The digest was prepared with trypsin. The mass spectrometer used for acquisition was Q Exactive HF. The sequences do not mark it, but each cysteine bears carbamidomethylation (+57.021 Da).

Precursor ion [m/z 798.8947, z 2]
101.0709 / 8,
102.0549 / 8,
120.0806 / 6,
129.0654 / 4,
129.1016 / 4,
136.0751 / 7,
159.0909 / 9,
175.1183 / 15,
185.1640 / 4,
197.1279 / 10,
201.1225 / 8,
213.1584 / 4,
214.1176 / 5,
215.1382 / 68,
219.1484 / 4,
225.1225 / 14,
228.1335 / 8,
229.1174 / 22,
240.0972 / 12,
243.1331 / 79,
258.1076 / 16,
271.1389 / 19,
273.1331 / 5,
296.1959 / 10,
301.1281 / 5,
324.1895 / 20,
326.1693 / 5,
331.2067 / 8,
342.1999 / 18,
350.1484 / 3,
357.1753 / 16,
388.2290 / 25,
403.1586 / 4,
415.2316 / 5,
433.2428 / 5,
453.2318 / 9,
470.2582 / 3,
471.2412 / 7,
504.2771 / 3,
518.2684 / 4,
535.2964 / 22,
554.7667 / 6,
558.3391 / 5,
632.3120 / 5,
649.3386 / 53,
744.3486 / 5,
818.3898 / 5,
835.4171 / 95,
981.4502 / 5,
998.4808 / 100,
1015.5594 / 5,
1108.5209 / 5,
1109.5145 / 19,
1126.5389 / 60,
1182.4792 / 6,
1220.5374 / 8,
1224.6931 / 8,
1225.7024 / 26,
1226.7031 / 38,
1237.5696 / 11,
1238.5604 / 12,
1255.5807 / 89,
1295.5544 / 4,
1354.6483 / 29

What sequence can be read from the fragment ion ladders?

Precursor m/z = 798.8947, charge = 2+, neutral mass = 1595.775 Da.

In the y series, reading runs from the C-terminus and begins at water plus a proton (19.018):
y1 175.1183: +156.1005 = R
y? 331.2067: +156.0884 = a gap that may be R, or G + V (this step gives no order)
y? 388.2290: +57.0223 = G
y? 535.2964: +147.0674 = F
y? 649.3386: +114.0422 = N
y? 835.4171: +186.0785 = W
y? 998.4808: +163.0637 = Y
y? 1126.5389: +128.0581 = Q
y? 1255.5807: +129.0418 = E
y? 1354.6483: +99.0676 = V
How far from the last y ion to MH+? 242.13 = a gap that may be E + L/I, or K + N (this step gives no order)

Series: b; read from: N-terminus; start: a proton (1.007):
b2 243.1331: +242.1258 = a gap that may be E + L/I, or K + N (this step gives no order)
b3 342.1999: +99.0668 = V
b4 471.2412: +129.0413 = E

Reading, N- to C-terminus: [242.1258 Da]VEQYWNFG[156.0884 Da]R (unresolved stretches are given as masses).

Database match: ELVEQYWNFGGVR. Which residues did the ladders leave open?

- EL: calculated 242.127, observed 242.1258
- GV: calculated 156.090, observed 156.0884
Whole peptide: calculated 1595.773 Da, measured 1595.775.

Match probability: 99%
Peaks accounted for:
175.1183	y1
331.2067	y3
388.2290	y4
535.2964	y5
649.3386	y6
835.4171	y7
998.4808	y8
1126.5389	y9
1255.5807	y10
1354.6483	y11
243.1331	b2
342.1999	b3
471.2412	b4
518.2684	y5-NH3
632.3120	y6-NH3
818.3898	y7-NH3
981.4502	y8-NH3
1109.5145	y9-NH3
1237.5696	y10-H2O
1238.5604	y10-NH3
225.1225	b2-H2O
324.1895	b3-H2O
453.2318	b4-H2O
744.3486	b6-H2O
102.0549	a1
215.1382	a2
185.1640	int. LV-CO
201.1225	int. VE-CO
213.1584	int. LV
214.1176	int. GGV
229.1174	int. VE
240.0972	int. EQ-H2O
258.1076	int. EQ
273.1331	int. WN-CO
301.1281	int. WN
350.1484	int. YW
357.1753	int. VEQ
470.2582	int. LVEQ
101.0709	imm. Q
120.0806	imm. F
136.0751	imm. Y
159.0909	imm. W